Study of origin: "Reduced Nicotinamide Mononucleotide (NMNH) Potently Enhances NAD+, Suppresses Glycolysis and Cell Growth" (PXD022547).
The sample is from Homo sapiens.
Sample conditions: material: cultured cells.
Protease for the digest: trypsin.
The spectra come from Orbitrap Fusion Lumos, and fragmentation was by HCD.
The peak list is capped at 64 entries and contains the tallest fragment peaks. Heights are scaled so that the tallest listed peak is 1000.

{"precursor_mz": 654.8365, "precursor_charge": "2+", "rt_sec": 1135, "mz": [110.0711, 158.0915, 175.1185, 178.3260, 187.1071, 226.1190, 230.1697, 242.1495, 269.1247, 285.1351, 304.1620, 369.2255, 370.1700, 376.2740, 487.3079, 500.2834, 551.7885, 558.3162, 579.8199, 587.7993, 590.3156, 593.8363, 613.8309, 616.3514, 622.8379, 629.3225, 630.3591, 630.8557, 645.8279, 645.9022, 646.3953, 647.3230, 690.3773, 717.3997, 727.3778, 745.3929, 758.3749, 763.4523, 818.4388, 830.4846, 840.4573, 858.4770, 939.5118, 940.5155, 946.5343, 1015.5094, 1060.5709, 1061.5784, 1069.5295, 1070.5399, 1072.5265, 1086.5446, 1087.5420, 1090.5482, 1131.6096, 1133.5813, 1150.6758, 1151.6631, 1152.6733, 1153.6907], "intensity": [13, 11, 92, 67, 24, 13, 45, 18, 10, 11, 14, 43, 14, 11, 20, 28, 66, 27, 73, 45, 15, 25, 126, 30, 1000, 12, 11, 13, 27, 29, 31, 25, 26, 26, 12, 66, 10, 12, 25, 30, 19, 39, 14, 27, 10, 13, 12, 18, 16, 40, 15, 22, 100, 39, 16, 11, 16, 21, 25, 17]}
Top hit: EK(+229.16)EELM(+15.99)ER, probable, 90%
Modifications: a TMT 6/10/11-plex tag on K2 and oxidation on M6
Elemental formula: C51[13C]4H94N13[15N]O20S
Bond coverage: 7 of 7
Neutral mass: 1307.658 Da
Order taken from the database: none
Assignments: y1 = 175.1185 | y2 = 304.1620 | y7++ = 590.3156 | b2 = 487.3079 | b3 = 616.3514 | b4 = 745.3929 | b5 = 858.4770 | y1-NH3 = 158.0915 | y4-CH4SO = 500.2834 | y5-CH4SO = 629.3225 | y7-CH4SO++ = 558.3162 | b4-H2O = 727.3778 | a4 = 717.3997 | a5 = 830.4846 | precursor-CH4SO++ = 622.8379 | precursor-H2O++ = 645.8279 | tag ion = 230.1697